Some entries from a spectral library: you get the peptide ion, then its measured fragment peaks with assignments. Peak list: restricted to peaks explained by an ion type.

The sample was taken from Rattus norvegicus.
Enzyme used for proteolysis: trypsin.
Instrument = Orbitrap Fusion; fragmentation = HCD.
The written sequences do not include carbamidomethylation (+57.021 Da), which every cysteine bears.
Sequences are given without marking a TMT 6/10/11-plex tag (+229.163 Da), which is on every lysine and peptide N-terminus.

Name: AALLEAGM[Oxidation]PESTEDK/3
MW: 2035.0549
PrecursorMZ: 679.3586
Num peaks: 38
199.108 31 internal PE-CO
227.103 25 internal PE
230.170 55 cleaved tag
243.134 4 internal LE
258.109 3 internal EAG
273.213 5 a1
296.125 5 internal PES-H2O
301.208 13 b1
314.135 9 internal PES
344.250 6 a2
372.246 36 b2
376.277 62 y1
457.335 11 a3
485.329 89 b3
491.304 30 y2
508.760 4 y7-H2O²⁺
517.765 5 y7²⁺
570.419 6 a4
598.414 81 b4
602.336 4 y3-H2O
620.347 26 y3
658.028 11 precursor-CH4SO³⁺
699.462 12 a5
711.327 7 y11-NH3²⁺
721.394 22 y4
727.456 100 b5
770.499 3 a6
790.415 5 y5-H2O
798.494 32 b6
808.426 50 y5
837.505 5 b7-H2O
855.515 83 b7
919.459 8 y6-H2O
937.469 16 y6
938.552 11 b8-CH4SO
1002.550 10 b8
1016.511 5 y7-H2O
1034.521 39 y7
Probability correct: 0.99

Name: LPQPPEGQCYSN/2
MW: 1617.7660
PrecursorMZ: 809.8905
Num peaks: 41
133.043 4 imm(C(cam))
133.061 7 y1
136.075 25 imm(Y)
167.118 2 internal PP-CO
186.087 5 internal GQ
195.113 7 internal PP
198.124 2 internal PQ-CO
199.107 4 internal PE-CO
202.082 2 y2-H2O
203.066 10 y2-NH3
220.093 9 y2
223.107 6 internal YS-CO
226.118 6 internal PQ
227.102 9 internal PE
230.170 65 cleaved tag
251.102 4 internal YS
284.124 7 internal PEG
289.096 2 internal QC
296.106 20 internal CY-CO
315.259 32 a1
324.101 5 internal CY
324.155 21 internal PPE
343.254 77 b1
346.118 5 internal GQC
381.177 9 internal PPEG
411.133 5 internal CYS
412.182 10 internal PEGQ
440.307 16 b2
509.235 21 internal PPEGQ
540.370 36 a3
568.365 100 b3
572.213 2 internal PEGQC
665.419 2 b4
669.266 5 internal PPEGQC
863.519 2 a6
891.509 8 b6
948.533 6 b7
1034.385 4 y9-NH3
1048.597 2 a8
1051.413 4 y9
1076.591 4 b8
Probability correct: 0.99

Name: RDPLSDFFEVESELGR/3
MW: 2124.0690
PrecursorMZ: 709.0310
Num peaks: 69
120.081 33 imm(F)
158.092 5 y1-NH3
175.119 10 y1
183.113 3 internal LS-H2O
183.149 4 internal PL-CO
189.087 2 internal ES-CO
193.639 5 b1²⁺
199.071 2 internal ES-H2O
201.123 4 internal LS
211.144 2 internal PL
215.114 5 y2-NH3
217.082 4 internal ES
229.118 3 internal EV
230.170 4 cleaved tag
232.140 5 y2
249.123 3 internal FE-CO
251.153 23 b2²⁺
267.149 3 internal FF-CO
277.118 5 internal FE
295.144 2 internal FF
299.679 2 b3²⁺
328.114 3 internal ESE-H2O
328.198 5 y3-NH3
345.225 14 y3
346.125 2 internal ESE
347.709 1 b4-NH3²⁺
356.221 4 b4²⁺
386.272 3 b1
390.732 2 b5-H2O²⁺
399.738 5 b5²⁺
413.203 4 internal DPLS
424.187 2 internal FFE
448.246 7 b6-H2O²⁺
457.251 100 b6²⁺
474.267 3 y4
484.272 16 b2-NH3
501.299 14 b2
530.786 16 b7²⁺
543.289 2 y5-H2O
561.299 23 y5
581.325 8 b3-NH3
604.320 12 b8²⁺
659.835 2 b9-H2O²⁺
668.841 25 b9²⁺
672.331 5 y6-H2O
690.342 25 y6
694.409 4 b4-NH3
703.361 3 precursor-NH3³⁺
718.375 5 b10²⁺
782.897 4 b11²⁺
789.410 23 y7
798.465 1 b5
817.408 3 b12-H2O²⁺
896.469 13 b6-NH3
900.443 6 y8-H2O
913.495 24 b6
918.453 22 y8
1032.570 2 a7
1043.537 3 b7-NH3
1060.565 6 b7
1065.521 12 y9
1179.636 3 a8
1207.633 2 b8
1212.590 11 y10
1308.680 3 a9
1327.617 2 y11
1336.676 3 b9
1414.647 2 y12
1624.790 2 y14
Probability correct: 0.99

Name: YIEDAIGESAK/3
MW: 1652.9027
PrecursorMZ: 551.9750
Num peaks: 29
136.076 2 imm(Y)
141.066 4 internal SA-H2O
159.076 5 internal SA
187.071 5 internal DA
230.170 20 cleaved tag
256.093 3 internal GES-H2O
274.103 1 internal GES
365.239 4 a1
376.276 43 y1
393.234 15 b1
447.313 27 y2
478.323 2 a2
506.318 14 b2
516.335 2 y3-H2O
534.345 37 y3
607.366 1 a3
635.361 11 b3
645.378 2 y4-H2O
663.388 7 y4
702.399 4 y5-H2O
720.409 29 y5
732.377 2 b4-H2O
750.387 100 b4
793.429 6 a5
803.414 2 b5-H2O
821.424 54 b5
906.513 2 a6
934.508 5 b6
991.529 5 b7
Probability correct: 0.99